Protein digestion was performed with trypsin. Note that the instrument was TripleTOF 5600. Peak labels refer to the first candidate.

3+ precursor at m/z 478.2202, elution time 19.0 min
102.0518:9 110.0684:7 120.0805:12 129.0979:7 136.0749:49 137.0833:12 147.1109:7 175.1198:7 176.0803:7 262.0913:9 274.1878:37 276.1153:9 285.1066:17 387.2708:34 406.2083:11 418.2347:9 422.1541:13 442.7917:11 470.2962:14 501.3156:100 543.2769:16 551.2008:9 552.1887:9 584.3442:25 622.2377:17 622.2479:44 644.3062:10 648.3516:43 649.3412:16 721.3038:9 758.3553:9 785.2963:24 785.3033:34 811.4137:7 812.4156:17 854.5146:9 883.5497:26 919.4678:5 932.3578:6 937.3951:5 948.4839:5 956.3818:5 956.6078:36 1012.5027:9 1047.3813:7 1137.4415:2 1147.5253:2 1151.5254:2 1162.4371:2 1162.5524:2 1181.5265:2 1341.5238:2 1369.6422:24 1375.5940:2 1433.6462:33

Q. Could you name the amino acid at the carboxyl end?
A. The residue is arginine (R).

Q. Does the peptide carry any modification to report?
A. The answer is yes: oxidation on M1 and oxidation on M7.

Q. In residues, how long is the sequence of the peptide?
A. Residues: 11.

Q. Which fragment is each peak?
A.
- y1, 175.1198
- y2, 274.1878
- y3, 387.2708
- y4, 501.3156
- y5, 648.3516
- y6, 811.4137
- y6^2, 406.2083
- b2, 285.1066
- b3, 422.1541
- b4, 551.2008
- b5, 622.2377
- b6, 785.3033
- b6-CH4SO, 721.3038
- imm(H), 110.0684
- imm(Y), 136.0749

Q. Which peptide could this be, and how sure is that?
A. M[Oxidation]HHEAYM[Oxidation]NLVR
Certainty: 99%
Other contenders: n/a

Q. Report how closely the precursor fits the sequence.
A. Error 0.0 ppm vs. calculated m/z 478.2202.

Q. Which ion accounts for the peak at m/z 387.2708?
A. At m/z 387.2708 the ion is y3, which denotes the last 3 residues (LVR), charge 1+.